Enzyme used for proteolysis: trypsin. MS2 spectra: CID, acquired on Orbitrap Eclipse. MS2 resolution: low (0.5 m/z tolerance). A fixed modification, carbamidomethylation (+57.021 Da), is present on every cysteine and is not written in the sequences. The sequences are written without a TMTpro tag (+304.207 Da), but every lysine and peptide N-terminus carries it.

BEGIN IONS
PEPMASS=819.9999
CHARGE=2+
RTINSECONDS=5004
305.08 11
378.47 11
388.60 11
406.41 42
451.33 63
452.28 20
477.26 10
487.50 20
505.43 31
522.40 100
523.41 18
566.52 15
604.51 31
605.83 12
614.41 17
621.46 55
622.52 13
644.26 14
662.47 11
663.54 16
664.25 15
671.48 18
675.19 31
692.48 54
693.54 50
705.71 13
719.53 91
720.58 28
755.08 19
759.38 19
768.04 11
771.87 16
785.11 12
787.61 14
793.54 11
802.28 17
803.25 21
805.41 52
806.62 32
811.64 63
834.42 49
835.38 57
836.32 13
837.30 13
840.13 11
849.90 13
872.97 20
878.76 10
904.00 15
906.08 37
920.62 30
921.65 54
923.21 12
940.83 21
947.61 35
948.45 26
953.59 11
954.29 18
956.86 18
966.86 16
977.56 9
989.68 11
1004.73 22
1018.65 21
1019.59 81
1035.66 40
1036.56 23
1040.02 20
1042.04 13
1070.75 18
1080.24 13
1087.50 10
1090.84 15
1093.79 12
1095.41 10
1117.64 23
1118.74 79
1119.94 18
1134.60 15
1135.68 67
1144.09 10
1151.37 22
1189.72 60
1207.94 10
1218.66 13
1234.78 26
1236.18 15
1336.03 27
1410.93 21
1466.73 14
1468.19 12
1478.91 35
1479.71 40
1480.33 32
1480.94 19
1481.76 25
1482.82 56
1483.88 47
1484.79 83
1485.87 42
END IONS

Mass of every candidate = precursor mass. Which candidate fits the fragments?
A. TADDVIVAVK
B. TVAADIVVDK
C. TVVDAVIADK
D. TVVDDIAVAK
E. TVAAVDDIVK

TVVDDIAVAK, labeled D.

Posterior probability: 99%
Fragment annotation:
b1	406.41
y1	451.33
y1 iso1	452.28
b2	505.43
y2	522.40
y2 iso1	523.41
b3	604.51
y3	621.46
y3 iso1	622.52
y4	692.48
b4	719.53
b4 iso1	720.58
y5	805.41
b5	834.42
y6	920.62
b6	947.61
b6 iso1	948.45
b7	1018.65
y7	1035.66
y7 iso1	1036.56
b8	1117.64
y8	1134.60